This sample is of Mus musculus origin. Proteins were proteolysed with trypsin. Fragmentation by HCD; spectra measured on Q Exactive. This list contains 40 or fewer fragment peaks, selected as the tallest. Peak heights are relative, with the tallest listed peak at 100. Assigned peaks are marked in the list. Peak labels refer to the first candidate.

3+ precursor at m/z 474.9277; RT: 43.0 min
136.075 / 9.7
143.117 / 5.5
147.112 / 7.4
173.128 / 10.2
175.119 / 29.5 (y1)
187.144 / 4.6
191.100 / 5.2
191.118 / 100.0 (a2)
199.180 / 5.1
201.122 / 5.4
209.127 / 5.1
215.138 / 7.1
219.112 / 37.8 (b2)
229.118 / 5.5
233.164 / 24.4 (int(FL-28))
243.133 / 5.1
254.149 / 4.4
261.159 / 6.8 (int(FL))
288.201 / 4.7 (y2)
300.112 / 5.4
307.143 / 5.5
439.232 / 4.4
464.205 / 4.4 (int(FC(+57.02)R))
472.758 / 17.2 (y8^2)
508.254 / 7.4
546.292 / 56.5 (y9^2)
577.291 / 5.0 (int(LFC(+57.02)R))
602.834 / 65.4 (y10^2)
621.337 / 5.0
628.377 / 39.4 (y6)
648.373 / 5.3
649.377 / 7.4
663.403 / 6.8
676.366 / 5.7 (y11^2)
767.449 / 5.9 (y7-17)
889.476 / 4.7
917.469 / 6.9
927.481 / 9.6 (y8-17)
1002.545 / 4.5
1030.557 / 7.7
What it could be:
1. AFLFC(+57.02)RPGSVLR: confident
Mods: carbamidomethylation on C5
Precursor mass error: +0.8 ppm
Share of listed intensity explained: 73%
Cleavages seen: 7 of 11
Protein: Sushi, von Willebrand factor type A, EGF and pentraxin domain-containing protein 1 (Svep1, A2AVA0)
Neutral mass: 1421.761 Da
Stretches of unproven order: C5-R6, P7-V10